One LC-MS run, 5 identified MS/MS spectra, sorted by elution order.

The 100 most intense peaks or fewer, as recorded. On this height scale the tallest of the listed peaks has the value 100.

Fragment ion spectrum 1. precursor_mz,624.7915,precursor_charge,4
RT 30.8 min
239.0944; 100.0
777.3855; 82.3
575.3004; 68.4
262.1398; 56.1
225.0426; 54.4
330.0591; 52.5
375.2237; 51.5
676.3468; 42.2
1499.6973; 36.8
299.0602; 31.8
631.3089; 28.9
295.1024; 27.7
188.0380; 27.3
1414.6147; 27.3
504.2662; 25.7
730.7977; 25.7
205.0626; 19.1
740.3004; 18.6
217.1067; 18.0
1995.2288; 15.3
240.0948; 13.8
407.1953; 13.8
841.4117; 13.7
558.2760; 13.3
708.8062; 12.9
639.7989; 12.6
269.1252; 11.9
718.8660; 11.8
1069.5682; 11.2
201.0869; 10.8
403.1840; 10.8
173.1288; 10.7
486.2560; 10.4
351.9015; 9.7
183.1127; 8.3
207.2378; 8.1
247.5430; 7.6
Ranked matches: {"GM[Oxidation]QVC[Carbamidomethyl]LHHHM[Oxidation]GTGIQTTAEIDK": "fairly high"}
Elemental formula: C102H166N32O35S3
Error: +0.5 ppm
Explained intensity: 45%
Interpreted peaks: internal AE 201.0869, b2 205.0626, y2 262.1398, b3-64 269.1252, y3 375.2237, y4-18 486.2560, y4 504.2662, y5-17 558.2760, y5 575.3004, y6 676.3468, b13-18^2+ 730.7977, y7 777.3855, y14-18 1499.6973

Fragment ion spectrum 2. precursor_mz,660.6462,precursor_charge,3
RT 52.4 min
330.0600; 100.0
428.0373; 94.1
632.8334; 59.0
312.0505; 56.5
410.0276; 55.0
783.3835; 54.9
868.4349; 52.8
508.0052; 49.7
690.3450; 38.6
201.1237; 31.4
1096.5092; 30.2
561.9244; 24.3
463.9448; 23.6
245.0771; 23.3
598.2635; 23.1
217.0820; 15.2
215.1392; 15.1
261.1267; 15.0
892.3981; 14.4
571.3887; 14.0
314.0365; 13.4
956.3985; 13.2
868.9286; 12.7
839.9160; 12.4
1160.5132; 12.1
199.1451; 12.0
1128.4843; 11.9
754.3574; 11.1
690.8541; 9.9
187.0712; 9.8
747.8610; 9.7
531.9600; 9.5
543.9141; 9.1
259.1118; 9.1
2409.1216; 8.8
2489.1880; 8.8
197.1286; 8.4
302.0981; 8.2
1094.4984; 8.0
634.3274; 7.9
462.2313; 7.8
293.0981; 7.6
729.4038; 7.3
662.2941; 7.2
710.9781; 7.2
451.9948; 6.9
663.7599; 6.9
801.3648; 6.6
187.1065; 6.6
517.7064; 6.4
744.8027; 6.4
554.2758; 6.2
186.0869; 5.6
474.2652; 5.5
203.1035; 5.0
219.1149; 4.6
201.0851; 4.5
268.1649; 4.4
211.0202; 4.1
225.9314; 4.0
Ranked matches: {"DEGLADDGYRLIVNC[Carbamidomethyl]NR": "fairly high"}
Elemental formula: C81H130N26O30S
Error: +0.0 ppm
Explained intensity: 25%
Interpreted peaks: a2 217.0820, b2 245.0771, b3 302.0981, y10^2+ 632.8334, y5 662.2941, y11^2+ 690.3450, y12^2+ 747.8610, y13^2+ 783.3835, y14^2+ 839.9160, y15^2+ 868.4349

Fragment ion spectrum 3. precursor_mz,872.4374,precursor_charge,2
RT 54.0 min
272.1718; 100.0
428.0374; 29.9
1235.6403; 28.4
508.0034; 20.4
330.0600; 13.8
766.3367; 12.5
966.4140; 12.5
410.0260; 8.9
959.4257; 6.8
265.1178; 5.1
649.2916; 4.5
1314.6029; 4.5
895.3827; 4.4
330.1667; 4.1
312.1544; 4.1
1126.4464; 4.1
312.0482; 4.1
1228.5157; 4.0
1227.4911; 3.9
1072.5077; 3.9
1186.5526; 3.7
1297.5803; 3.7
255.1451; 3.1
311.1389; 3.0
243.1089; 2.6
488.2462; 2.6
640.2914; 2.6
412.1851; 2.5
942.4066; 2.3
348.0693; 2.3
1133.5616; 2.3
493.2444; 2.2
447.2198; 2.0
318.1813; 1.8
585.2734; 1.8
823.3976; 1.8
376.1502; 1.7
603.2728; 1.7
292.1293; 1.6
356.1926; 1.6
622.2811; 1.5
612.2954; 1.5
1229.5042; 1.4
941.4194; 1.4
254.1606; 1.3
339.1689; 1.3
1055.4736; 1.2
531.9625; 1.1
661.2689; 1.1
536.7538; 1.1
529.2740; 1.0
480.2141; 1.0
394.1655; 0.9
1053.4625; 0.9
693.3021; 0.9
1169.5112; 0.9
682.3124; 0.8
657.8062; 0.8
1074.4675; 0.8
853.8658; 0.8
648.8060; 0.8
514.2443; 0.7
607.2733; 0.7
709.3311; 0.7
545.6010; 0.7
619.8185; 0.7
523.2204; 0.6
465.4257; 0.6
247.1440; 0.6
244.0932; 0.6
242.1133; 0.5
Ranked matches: {"QYHLSSNEINQIINA": "fairly high"}
Elemental formula: C75H118N22O26
Error: +0.9 ppm
Explained intensity: 11%
Interpreted peaks: b2 292.1293, b8^2+ 480.2141, b9^2+ 536.7538, b10-17^2+ 585.2734, b11-18^2+ 648.8060, b11-17^2+ 649.2916, b11^2+ 657.8062, b8-18 941.4194, b8-17 942.4066, b8 959.4257, b9-17 1055.4736, b9 1072.5077, b10-17 1169.5112, b10 1186.5526, b11-17 1297.5803, b11 1314.6029

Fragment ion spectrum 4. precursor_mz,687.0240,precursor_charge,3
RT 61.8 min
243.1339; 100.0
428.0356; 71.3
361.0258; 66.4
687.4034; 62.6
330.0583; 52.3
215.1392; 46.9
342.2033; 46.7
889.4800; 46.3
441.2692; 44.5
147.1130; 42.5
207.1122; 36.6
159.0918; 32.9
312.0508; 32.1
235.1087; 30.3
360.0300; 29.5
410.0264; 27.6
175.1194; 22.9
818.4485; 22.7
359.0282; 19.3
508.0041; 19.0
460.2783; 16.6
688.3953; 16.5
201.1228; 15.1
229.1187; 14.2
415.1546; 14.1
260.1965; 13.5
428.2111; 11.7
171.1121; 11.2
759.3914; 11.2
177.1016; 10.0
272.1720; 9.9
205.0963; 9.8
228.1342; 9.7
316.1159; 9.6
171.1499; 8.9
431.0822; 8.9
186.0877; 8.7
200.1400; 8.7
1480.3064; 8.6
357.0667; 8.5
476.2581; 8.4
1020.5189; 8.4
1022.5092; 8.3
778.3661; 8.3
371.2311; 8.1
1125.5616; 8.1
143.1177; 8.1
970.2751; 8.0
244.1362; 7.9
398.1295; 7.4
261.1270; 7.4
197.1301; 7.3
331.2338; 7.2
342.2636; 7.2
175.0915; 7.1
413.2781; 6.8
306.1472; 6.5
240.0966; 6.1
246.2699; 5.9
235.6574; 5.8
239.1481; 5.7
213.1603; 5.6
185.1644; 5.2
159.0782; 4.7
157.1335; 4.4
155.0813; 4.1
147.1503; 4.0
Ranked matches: {"IEVVIANNDAMAMGAVEALK": "high"}
Elemental formula: C88H151N23O29S2
Error: +0.6 ppm
Explained intensity: 35%
Interpreted peaks: y1 147.1130, a2 215.1392, internal GAV 228.1342, b2 243.1339, b2 isotope 244.1362, y2 260.1965, y3 331.2338, b3 342.2033, a4 413.2781, internal ANND 415.1546, b4 441.2692, y4 460.2783, y8 818.4485, y9 889.4800, y10 1020.5189, b10-17 1022.5092

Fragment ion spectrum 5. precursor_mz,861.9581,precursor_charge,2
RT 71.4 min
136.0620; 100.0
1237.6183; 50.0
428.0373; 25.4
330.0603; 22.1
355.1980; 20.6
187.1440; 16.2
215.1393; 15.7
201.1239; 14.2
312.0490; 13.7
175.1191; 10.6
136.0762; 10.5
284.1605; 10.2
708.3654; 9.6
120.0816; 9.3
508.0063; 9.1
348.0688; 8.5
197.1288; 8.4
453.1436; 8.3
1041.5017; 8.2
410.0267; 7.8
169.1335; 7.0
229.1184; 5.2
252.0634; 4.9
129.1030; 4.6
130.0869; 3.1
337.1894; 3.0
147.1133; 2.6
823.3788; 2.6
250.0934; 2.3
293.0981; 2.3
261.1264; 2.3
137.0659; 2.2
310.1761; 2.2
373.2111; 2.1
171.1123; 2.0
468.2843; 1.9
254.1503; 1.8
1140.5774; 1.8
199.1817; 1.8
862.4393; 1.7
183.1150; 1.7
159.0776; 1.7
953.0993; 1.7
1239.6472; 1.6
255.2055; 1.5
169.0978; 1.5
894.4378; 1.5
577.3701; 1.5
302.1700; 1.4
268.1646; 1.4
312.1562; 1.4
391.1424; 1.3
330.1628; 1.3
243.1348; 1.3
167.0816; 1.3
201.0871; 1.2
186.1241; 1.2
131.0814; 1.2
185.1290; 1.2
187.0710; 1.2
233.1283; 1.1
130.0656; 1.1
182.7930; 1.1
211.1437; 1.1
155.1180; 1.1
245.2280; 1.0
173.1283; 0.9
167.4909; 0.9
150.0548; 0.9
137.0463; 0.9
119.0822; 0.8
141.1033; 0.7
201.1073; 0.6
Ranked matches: {"TLSALPVFADSLFADR": "high"}
Elemental formula: C79H123N19O24
Error: +1.6 ppm
Explained intensity: 36%
Interpreted peaks: F immonium 120.0816, y1 175.1191, a2 187.1440, b2-18 197.1288, b2 215.1393, b3-18 284.1605, b3 302.1700, b4-18 355.1980, b4 373.2111, b5-18 468.2843, y6 708.3654, y7 823.3788, y8 894.4378, y9 1041.5017, y10 1140.5774, y11 1237.6183

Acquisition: Protease used: trypsin.